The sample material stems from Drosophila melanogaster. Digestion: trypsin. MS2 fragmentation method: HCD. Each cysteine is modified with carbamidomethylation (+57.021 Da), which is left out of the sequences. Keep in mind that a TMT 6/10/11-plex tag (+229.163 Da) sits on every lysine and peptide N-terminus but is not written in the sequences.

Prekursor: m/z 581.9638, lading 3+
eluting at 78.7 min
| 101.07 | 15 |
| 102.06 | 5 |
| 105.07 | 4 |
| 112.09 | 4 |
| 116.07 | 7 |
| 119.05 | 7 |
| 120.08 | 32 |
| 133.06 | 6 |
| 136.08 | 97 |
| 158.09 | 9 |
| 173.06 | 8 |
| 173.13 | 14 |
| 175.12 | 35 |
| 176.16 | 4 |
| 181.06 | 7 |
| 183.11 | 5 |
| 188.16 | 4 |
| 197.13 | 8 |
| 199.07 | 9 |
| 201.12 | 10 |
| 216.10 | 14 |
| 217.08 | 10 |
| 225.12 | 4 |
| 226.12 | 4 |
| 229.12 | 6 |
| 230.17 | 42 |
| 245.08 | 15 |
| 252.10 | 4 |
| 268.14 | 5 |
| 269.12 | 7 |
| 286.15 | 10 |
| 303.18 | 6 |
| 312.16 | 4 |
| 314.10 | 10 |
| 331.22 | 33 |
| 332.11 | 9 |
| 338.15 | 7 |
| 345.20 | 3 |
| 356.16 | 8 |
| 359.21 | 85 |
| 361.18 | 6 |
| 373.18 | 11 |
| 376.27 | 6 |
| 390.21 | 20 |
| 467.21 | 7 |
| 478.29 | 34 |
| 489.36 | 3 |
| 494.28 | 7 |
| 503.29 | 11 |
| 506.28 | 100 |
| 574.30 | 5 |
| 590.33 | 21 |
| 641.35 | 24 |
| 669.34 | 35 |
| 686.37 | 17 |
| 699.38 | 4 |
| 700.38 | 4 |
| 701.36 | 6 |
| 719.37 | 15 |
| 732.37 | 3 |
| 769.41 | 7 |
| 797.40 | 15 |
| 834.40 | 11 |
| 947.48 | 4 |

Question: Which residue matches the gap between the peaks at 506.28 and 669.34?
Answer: The gap equals 163.06 and corresponds to tyrosine (Y), which has a residue mass of 163.06.

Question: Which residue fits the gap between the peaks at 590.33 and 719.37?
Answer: The difference is 129.04, which corresponds to glutamate (E), residue mass 129.04.

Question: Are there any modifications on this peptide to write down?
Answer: No, there is none to report.

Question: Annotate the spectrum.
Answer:
175.12  y1
303.18  y2
390.21  y3
503.29  y4
590.33  y5
719.37  y6
834.40  y7
947.48  y8
359.21  b1
506.28  b2
669.34  b3
797.40  b4
158.09  y1-NH3
286.15  y2-NH3
373.18  y3-NH3
701.36  y6-H2O
331.22  a1
478.29  a2
641.35  a3
769.41  a4
173.13  int. SL-CO
183.11  int. SL-H2O
199.07  int. ES-H2O
201.12  int. SL
216.10  int. SQ
217.08  int. ES
229.12  int. LD
245.08  int. DE
314.10  int. DES-H2O
332.11  int. DES
101.07  immonium Q
102.06  immonium E
112.09  immonium R-NH3
120.08  immonium F
136.08  immonium Y
230.17  tag ion

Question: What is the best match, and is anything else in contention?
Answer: EFYQLDESLSQR
Est. probability: 99%

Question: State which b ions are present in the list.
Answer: b1, b2, b3 and b4.

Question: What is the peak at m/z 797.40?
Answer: The m/z 797.40 peak is b4, meaning the first 4 residues (EFYQ), charge 1+.

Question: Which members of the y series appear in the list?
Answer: y1, y2, y3, y4, y5, y6, y7 and y8.